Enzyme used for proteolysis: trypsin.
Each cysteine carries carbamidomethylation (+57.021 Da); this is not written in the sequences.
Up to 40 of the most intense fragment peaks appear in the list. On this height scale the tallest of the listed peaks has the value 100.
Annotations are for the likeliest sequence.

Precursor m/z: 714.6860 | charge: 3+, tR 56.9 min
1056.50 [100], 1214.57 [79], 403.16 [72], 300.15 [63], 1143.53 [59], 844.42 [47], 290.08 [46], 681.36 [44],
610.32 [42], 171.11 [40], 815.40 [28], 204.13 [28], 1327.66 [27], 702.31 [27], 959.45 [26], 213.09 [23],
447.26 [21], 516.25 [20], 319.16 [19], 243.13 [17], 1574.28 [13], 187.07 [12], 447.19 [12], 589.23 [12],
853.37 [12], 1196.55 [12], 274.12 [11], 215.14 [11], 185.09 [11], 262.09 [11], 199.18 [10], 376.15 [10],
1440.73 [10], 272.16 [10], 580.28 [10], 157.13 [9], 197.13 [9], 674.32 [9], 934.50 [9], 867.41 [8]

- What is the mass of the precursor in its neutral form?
  2141.036 Da, found by subtracting 1.00728 from the m/z and multiplying the difference by 3.

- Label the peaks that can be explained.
  204.13	y2
319.16	y3
447.26	y4
610.32	y5
681.36	y6
844.42	y7
959.45	y8
1056.50	y9
1143.53	y10
1214.57	y11
1327.66	y12
1440.73	y13
171.11	b2
300.15	b3
702.31	b6
815.40	b7
1196.55	y11-H2O
272.16	a3
674.32	a6
185.09	int. SP
187.07	int. GE
213.09	int. PD
215.14	int. EI-CO
243.13	int. EI
262.09	int. CE-CO
274.12	int. IC
290.08	int. CE
376.15	int. PDY
403.16	int. EIC
447.19	int. PDYA
516.25	int. ICEL

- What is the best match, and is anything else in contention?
  LGEICELIASPDYAYKDGK
Confidence: very high, 99%